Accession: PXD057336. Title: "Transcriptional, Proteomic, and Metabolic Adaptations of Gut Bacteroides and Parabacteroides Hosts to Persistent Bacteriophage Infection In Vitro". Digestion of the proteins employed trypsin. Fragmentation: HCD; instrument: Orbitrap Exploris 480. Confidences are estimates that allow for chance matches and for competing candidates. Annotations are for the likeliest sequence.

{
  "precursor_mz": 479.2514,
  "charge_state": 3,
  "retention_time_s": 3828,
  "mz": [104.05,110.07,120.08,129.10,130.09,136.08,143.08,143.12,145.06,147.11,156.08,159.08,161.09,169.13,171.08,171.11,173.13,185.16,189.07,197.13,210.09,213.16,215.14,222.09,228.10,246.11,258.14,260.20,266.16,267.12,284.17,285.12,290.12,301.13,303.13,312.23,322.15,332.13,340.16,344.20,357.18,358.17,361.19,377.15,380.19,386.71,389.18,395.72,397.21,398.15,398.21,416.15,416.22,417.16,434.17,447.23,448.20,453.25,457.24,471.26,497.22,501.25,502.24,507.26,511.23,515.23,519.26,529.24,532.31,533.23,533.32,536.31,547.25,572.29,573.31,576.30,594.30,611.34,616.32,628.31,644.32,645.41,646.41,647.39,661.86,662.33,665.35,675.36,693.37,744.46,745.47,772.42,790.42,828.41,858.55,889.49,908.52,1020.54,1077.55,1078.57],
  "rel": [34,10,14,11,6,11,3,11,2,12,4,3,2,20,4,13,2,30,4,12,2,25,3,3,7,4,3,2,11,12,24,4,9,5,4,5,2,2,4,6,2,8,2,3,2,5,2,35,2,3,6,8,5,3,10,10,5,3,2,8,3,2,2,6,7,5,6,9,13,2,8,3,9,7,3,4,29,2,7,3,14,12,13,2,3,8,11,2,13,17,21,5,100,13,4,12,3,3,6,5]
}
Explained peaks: 104.05 immonium M, 110.07 immonium H, 120.08 immonium F, 129.10 y1-H2O, 130.09 y1-NH3, 136.08 immonium Y, 143.12 a2, 145.06 GS internal, 147.11 y1, 159.08 TG internal, 169.13 VP-CO internal, 171.11 b2, 189.07 GM internal, 197.13 VP internal, 228.10 GST-H2O internal, 246.11 GST internal, 258.14 b3, 266.16 y2-H2O, 284.17 y2, 290.12 TGM internal, 303.13 GSTG internal, 344.20 PVF internal, 377.15 STGM internal, 389.18 TGMV internal, 395.72 y6 2+, 398.21 b5-H2O, 447.23 y3, 507.26 PVFY internal, 529.24 b6-H2O, 547.25 b6, 594.30 y4, 628.31 b7-H2O, 644.32 PVFYH internal, 693.37 y5, 790.42 y6, 889.49 y7, 1020.54 y8, 1077.55 y9
Suggested sequence: IGSTGMVPVFYHK
Est. probability: 99%
Alternative assignments: none
Modified residues: none; Formula: C67H102N16O17S; Theoretical neutral mass: 1434.7330 Da; Precursor error: -0.4 ppm; Backbone bonds with an ion: 11 of 12; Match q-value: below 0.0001; Order taken from the database: I1-G2